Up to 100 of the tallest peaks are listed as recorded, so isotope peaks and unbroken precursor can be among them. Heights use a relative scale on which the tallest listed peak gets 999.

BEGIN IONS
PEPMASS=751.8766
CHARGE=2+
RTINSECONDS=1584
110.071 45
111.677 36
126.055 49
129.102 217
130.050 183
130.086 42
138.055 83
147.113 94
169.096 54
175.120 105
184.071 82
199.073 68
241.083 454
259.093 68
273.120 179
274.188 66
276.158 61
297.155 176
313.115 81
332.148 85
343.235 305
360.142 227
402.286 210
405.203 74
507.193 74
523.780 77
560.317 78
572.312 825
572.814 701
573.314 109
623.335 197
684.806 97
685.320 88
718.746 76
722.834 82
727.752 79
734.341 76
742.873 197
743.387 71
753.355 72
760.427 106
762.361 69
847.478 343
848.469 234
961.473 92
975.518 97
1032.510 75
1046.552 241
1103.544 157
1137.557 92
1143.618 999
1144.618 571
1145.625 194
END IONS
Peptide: [Acetyl]-SETPAQSSIKQER
Probability correct: 99%
PTMs: acetylation on the N-terminus
Mass error: +0.9 ppm
Cleavages seen: 9 of 12
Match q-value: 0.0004
Protein match: Transcription factor ETV6 (Etv6, P97360)
Residues: 2-14
Species: Mus musculus
Observed mass: 1501.739 Da
Fragment assignments: 130.050 b_1, 169.096 internal PA, 175.120 y_1, 241.083 b_2-H2O, 259.093 b_2, 297.155 internal PAQ, 332.148 a_3, 360.142 b_3, 523.780 y_9^2, 560.317 y_4, 572.312 y_10^2, 572.814 y_10^2 iso1, 573.314 y_10^2 iso2, 742.873 precursor-H2O^2, 760.427 y_6, 847.478 y_7, 975.518 y_8, 1046.552 y_9, 1143.618 y_10, 1144.618 y_10 iso1, 1145.625 y_10 iso2

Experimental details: Sample origin: Mus musculus. Digestion: trypsin. The peptides were measured on Orbitrap Fusion Lumos.